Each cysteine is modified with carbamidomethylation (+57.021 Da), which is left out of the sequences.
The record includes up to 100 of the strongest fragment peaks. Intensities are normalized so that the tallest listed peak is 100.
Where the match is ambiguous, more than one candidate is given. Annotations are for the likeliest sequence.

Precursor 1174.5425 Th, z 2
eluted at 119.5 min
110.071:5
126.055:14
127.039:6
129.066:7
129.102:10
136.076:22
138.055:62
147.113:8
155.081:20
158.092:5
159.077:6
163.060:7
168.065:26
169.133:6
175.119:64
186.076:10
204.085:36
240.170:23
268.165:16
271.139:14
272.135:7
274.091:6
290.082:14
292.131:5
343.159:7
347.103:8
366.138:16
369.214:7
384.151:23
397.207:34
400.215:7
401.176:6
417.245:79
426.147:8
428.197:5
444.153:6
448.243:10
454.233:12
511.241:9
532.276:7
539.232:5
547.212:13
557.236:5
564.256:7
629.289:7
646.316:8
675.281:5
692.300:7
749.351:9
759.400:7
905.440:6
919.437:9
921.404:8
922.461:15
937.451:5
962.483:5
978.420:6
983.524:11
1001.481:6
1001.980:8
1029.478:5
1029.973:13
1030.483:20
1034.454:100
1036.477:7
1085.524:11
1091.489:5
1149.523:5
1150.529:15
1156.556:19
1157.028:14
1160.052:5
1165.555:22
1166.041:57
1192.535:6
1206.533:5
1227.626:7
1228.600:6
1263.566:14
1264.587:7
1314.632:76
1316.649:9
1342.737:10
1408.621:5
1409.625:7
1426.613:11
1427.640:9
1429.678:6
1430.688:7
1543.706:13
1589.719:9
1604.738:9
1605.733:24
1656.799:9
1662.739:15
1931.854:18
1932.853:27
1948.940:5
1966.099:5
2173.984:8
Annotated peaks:
- 175.119: y1 +R
- 417.245: y3 +LE
- 532.276: y4 +D
- 646.316: y5 +N
- 759.400: y6 +L
- 922.461: y7 +Y
- 1085.524: y8 +Y
- 1156.556: y9 +A
- 1314.632: y11 +SA
- 1429.678: y12 +D
- 1543.706: y13 +N
- 1656.799: y14 +L
- 272.135: b2 +(+27.99)-SR
- 401.176: b3 +E
- 692.300: b5 +YQ
- 919.437: b7 +LN
- 1034.454: b8 +D
- 1192.535: b10 +SA
- 1263.566: b11 +A
- 1426.613: b12 +Y
- 1931.854: b16
- 2173.984: b18 +LE
- 158.092: y1-17
- 400.215: y3-17
- 629.289: y5-17
- 905.440: y7-17
- 1029.973: y17-18(2+)
- 1030.483: y17-17(2+)
- 384.151: b3-17
- 547.212: b4-17
- 675.281: b5-17
- 1408.621: b12-18
- 1165.555: precursor-18(2+)
- 1166.041: precursor-17(2+)
- 159.077: int. SA
- 292.131: int. YQ
- 343.159: int. LND
- 136.076: imm(Y)
- 1409.625: b12-18+i
- 1430.688: y12+i
- 1932.853: b16+i
Peptide matches:
1) (+27.99)-SREYQLNDSAAYYLNDLER (confidence 0.90)
Mods: formylation on the N-terminus
Elemental formula: C101H150N28O37
Calculated mass: 2347.0717 Da
Explained intensity: 54%
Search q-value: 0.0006
Protein match: Guanine nucleotide-binding protein G(i) subunit alpha-2 (Gnai2, P08752)
Location: 144-162
Order not shown by the fragments: S1-R2, Y4-Q5, S9-A10, L17-E18

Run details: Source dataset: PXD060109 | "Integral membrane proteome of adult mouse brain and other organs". Taxonomy: Mus musculus. Sample details: genotype: wild type; material: lung; extract: integral membrane fraction (carbonate-extracted); time: adult. Proteins were cut into peptides with trypsin.